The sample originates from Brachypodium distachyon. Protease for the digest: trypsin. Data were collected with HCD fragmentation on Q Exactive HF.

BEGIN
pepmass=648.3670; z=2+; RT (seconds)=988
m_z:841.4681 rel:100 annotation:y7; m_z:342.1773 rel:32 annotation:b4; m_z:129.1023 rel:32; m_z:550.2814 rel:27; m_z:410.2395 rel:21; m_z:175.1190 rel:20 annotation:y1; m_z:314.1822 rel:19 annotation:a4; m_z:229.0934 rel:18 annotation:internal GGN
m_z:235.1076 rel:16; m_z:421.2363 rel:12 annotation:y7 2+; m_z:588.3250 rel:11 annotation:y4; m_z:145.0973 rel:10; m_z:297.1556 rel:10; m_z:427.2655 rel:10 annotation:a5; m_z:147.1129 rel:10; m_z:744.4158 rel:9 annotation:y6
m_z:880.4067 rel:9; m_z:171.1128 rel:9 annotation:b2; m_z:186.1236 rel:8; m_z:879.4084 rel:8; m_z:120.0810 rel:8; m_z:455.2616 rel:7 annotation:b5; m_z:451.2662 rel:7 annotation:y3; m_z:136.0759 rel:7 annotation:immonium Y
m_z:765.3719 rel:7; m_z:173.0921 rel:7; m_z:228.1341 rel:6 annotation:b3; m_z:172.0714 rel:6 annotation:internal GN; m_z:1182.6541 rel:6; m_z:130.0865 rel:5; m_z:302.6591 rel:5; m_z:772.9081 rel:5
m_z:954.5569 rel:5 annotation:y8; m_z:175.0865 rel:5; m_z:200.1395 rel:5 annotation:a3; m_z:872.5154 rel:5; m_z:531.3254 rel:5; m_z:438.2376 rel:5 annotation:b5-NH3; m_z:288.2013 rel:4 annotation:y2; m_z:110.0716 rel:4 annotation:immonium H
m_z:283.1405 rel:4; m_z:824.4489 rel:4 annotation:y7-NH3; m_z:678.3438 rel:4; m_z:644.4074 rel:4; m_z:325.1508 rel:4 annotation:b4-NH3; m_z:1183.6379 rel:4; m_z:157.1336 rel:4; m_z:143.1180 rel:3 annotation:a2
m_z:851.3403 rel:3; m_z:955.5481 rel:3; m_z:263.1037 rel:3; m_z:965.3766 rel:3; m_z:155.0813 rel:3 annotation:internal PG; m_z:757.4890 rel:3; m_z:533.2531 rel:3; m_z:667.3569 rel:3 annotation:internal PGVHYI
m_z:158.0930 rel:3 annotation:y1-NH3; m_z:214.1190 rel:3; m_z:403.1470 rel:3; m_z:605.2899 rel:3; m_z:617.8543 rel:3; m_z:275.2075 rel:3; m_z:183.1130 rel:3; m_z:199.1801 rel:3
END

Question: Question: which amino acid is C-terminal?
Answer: Arginine [R].

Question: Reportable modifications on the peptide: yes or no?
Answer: No, none to report.

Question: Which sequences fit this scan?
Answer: IGGNLPGVHYIR (0.99)

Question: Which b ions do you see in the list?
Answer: b2, b3, b4 and b5.

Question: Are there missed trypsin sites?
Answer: None present.

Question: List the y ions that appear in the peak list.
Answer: y1, y2, y3, y4, y6, y7 and y8.